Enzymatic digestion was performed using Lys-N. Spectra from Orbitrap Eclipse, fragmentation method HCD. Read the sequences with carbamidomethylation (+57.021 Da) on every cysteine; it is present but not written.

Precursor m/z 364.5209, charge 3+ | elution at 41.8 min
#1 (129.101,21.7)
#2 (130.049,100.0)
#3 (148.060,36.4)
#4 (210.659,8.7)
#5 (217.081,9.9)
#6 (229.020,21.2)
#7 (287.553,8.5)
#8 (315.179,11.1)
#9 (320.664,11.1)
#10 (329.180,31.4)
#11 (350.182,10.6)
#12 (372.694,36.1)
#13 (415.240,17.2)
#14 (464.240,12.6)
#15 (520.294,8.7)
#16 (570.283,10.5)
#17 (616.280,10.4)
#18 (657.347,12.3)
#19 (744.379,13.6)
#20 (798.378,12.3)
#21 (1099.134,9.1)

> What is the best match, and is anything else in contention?
KPFFHSLSE (prob. 99%)

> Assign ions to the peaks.
| m/z | ion |
|---|---|
| 130.049 | y1-18 |
| 148.060 | y1 |
| 217.081 | y2-18 |
| 320.664 | b5-17(2+) |
| 329.180 | b5(2+) |
| 372.694 | b6(2+) |
| 464.240 | b8-17(2+) |
| 520.294 | b4 |
| 657.347 | b5 |
| 744.379 | b6 |

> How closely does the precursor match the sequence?
The calculated value is m/z 364.5222, and the resulting error is -3.5 ppm.

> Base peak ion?
The ion at m/z 130.049 is y1-18, corresponding to the last residue (E), charge 1+ after loss of water.